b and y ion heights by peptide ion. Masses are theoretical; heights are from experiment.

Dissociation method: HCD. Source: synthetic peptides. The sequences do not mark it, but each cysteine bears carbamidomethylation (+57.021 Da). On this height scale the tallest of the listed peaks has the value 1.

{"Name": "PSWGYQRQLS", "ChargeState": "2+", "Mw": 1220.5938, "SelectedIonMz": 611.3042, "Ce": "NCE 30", "ms2": [[185.092, 0.45, "b2"], [219.134, 0.04, "y2"], [371.171, 0.06, "b3"], [428.193, 0.06, "b4"], [502.241, 0.34, "b8²⁺"], [503.294, 0.12, "y4"], [519.262, 0.16, "y8²⁺"], [558.783, 0.27, "b9²⁺"], [562.778, 0.04, "y9²⁺"], [631.352, 0.22, "y5"], [794.416, 0.22, "y6"], [851.437, 1.00, "y7"], [875.416, 0.04, "b7"], [1003.474, 0.07, "b8"], [1037.516, 0.71, "y8"], [1124.548, 0.65, "y9"]]}

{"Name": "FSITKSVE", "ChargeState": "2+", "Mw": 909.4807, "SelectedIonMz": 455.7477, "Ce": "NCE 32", "ms2": [[148.060, 0.41, "y1"], [235.108, 0.56, "b2"], [247.129, 0.06, "y2"], [334.161, 0.05, "y3"], [338.697, 0.05, "y6²⁺"], [449.239, 0.06, "b4"], [462.256, 0.52, "y4"], [563.304, 1.00, "y5"], [664.366, 0.13, "b6"], [676.388, 0.52, "y6"], [763.420, 0.65, "y7"]]}

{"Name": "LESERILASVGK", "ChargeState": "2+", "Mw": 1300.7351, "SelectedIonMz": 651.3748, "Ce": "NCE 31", "ms2": [[147.113, 0.29, "y1"], [204.134, 1.00, "y2"], [243.134, 0.16, "b2"], [303.203, 0.22, "y3"], [330.166, 0.02, "b3"], [364.701, 0.02, "b6²⁺"], [390.235, 0.22, "y4"], [421.243, 0.03, "b7²⁺"], [422.274, 0.02, "y8²⁺"], [456.761, 0.03, "b8²⁺"], [461.272, 0.16, "y5"], [486.795, 0.02, "y9²⁺"], [500.277, 0.05, "b9²⁺"], [530.311, 0.27, "y10²⁺"], [574.356, 0.06, "y6"], [594.833, 0.09, "y11²⁺"], [615.310, 0.08, "b5"], [687.440, 0.03, "y7"], [728.394, 0.08, "b6"], [841.478, 0.17, "b7"], [843.541, 0.04, "y8"], [912.515, 0.26, "b8"], [999.547, 0.46, "b9"], [1059.616, 0.16, "y10"], [1098.615, 0.47, "b10"], [1155.637, 0.30, "b11"], [1188.658, 0.04, "y11"]]}

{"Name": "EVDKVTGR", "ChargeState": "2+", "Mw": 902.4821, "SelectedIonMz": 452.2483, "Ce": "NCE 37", "ms2": [[175.119, 1.00, "y1"], [232.140, 0.10, "y2"], [280.679, 0.04, "y5²⁺"], [333.188, 0.65, "y3"], [432.257, 0.88, "y4"], [560.352, 0.22, "y5"], [675.378, 0.12, "y6"], [774.447, 0.03, "y7"]]}

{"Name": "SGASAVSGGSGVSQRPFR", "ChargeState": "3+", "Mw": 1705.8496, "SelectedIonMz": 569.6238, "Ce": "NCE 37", "ms2": [[145.061, 0.23, "b2"], [175.119, 0.09, "y1"], [216.098, 0.14, "b3"], [303.130, 0.04, "b4"], [374.167, 0.07, "b5"], [419.240, 0.13, "y3"], [473.235, 0.01, "b6"], [473.764, 0.02, "y8²⁺"], [517.281, 0.02, "y9²⁺"], [545.791, 0.05, "y10²⁺"], [574.302, 0.29, "y11²⁺"], [617.818, 1.00, "y12²⁺"], [667.352, 0.53, "y13²⁺"], [702.871, 0.26, "y14²⁺"], [746.387, 0.27, "y15²⁺"], [781.905, 0.04, "y16²⁺"], [790.432, 0.02, "y6"], [810.416, 0.02, "y17²⁺"], [1234.629, 0.01, "y12"]]}

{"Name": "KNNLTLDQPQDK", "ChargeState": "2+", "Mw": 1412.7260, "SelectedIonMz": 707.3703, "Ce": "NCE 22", "ms2": [[147.113, 0.16, "y1"], [243.145, 0.05, "b2"], [262.140, 0.11, "y2"], [357.188, 0.05, "b3"], [390.198, 0.03, "y3"], [470.272, 0.14, "b4"], [487.251, 0.41, "y4"], [571.320, 0.07, "b5"], [615.310, 0.84, "y5"], [634.318, 0.04, "b11²⁺"], [643.323, 0.12, "y11²⁺"], [684.404, 0.13, "b6"], [730.337, 0.20, "y6"], [799.431, 1.00, "b7"], [843.421, 0.17, "y7"], [927.489, 0.24, "b8"], [944.468, 0.35, "y8"], [1057.552, 0.06, "y9"], [1152.601, 0.06, "b10"], [1171.595, 0.13, "y10"], [1267.628, 0.16, "b11"], [1285.638, 0.37, "y11"]]}

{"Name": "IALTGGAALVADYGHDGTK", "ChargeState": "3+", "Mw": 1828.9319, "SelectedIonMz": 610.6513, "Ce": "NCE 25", "ms2": [[147.113, 0.01, "y1"], [185.128, 0.55, "b2"], [298.213, 0.12, "b3"], [399.260, 0.08, "b4"], [482.212, 0.02, "y9²⁺"], [531.746, 0.03, "y10²⁺"], [584.340, 0.03, "b7"], [614.289, 0.05, "y6"], [623.807, 0.02, "y12²⁺"], [655.377, 0.03, "b8"], [659.325, 0.02, "y13²⁺"], [687.836, 0.12, "y14²⁺"], [716.347, 0.65, "y15²⁺"], [766.871, 1.00, "y16²⁺"], [777.353, 0.09, "y7"], [823.413, 0.99, "y17²⁺"], [858.931, 0.51, "y18²⁺"], [892.380, 0.09, "y8"], [963.417, 0.37, "y9"], [1062.485, 0.22, "y10"], [1175.569, 0.07, "y11"], [1246.606, 0.03, "y12"]]}

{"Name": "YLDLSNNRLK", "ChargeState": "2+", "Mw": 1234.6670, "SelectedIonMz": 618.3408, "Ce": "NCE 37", "ms2": [[147.113, 0.07, "y1"], [260.197, 0.04, "y2"], [277.155, 0.32, "b2"], [366.212, 0.07, "y6²⁺"], [392.182, 0.51, "b3"], [416.298, 0.05, "y3"], [422.754, 0.12, "y7²⁺"], [480.267, 0.10, "y8²⁺"], [530.341, 0.10, "y4"], [536.809, 0.09, "y9²⁺"], [644.384, 0.22, "y5"], [731.416, 0.79, "y6"], [844.500, 0.57, "y7"], [959.527, 1.00, "y8"], [976.485, 0.02, "b8"], [1072.611, 0.13, "y9"]]}

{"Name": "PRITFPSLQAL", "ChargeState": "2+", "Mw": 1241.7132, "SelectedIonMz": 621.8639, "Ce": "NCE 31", "ms2": [[132.102, 0.33, "y1"], [203.139, 0.35, "y2"], [254.161, 0.06, "b2"], [331.198, 0.07, "y3"], [356.711, 0.09, "b6²⁺"], [400.227, 0.13, "b7²⁺"], [456.769, 0.13, "b8²⁺"], [468.293, 0.10, "b4"], [520.798, 0.32, "b9²⁺"], [556.317, 0.20, "b10²⁺"], [615.361, 0.64, "b5"], [628.366, 0.10, "y6"], [712.414, 0.05, "b6"], [799.446, 0.74, "b7"], [912.530, 1.00, "b8"], [1040.589, 0.51, "b9"], [1111.626, 0.10, "b10"]]}

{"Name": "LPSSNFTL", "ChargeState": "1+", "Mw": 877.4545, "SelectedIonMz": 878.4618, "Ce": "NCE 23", "ms2": [[211.144, 0.07, "b2"], [298.176, 0.05, "b3"], [380.218, 0.03, "y3"], [385.208, 0.09, "b4"], [494.261, 0.03, "y4"], [499.251, 0.34, "b5"], [581.293, 0.06, "y5"], [646.320, 1.00, "b6"], [668.325, 0.07, "y6"], [747.367, 0.69, "b7"], [765.378, 0.49, "y7"]]}

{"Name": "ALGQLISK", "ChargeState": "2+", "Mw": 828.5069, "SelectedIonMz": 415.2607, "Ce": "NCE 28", "ms2": [[147.113, 0.04, "y1"], [185.128, 0.34, "b2"], [234.145, 0.17, "y2"], [242.150, 0.03, "b3"], [347.229, 0.11, "y3"], [370.208, 0.01, "b4"], [379.742, 0.12, "y7²⁺"], [460.313, 0.09, "y4"], [588.372, 0.04, "y5"], [645.393, 1.00, "y6"], [758.477, 0.06, "y7"]]}

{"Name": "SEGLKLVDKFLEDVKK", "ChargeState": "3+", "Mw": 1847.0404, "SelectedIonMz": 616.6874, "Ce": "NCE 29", "ms2": [[147.113, 1.00, "y1"], [217.082, 0.59, "b2"], [258.145, 0.05, "b5²⁺"], [274.103, 0.32, "b3"], [275.208, 0.18, "y2"], [366.219, 0.05, "y6²⁺"], [374.276, 0.59, "y3"], [387.187, 0.18, "b4"], [439.753, 0.36, "y7²⁺"], [485.782, 0.09, "b9²⁺"], [489.303, 0.14, "y4"], [503.800, 0.27, "y8²⁺"], [515.282, 0.05, "b5"], [559.316, 0.32, "b10²⁺"], [561.314, 0.14, "y9²⁺"], [615.858, 0.18, "b11²⁺"], [618.346, 0.45, "y5"], [628.366, 0.18, "b6"], [667.390, 0.27, "y11²⁺"], [680.380, 0.14, "b12²⁺"], [727.435, 0.27, "b7"], [731.430, 0.82, "y6"], [737.893, 0.73, "b13²⁺"], [787.427, 0.27, "b14²⁺"], [816.490, 0.68, "y14²⁺"], [842.462, 0.32, "b8"], [851.475, 0.36, "b15²⁺"], [878.498, 0.32, "y7"], [970.557, 0.18, "b9"]]}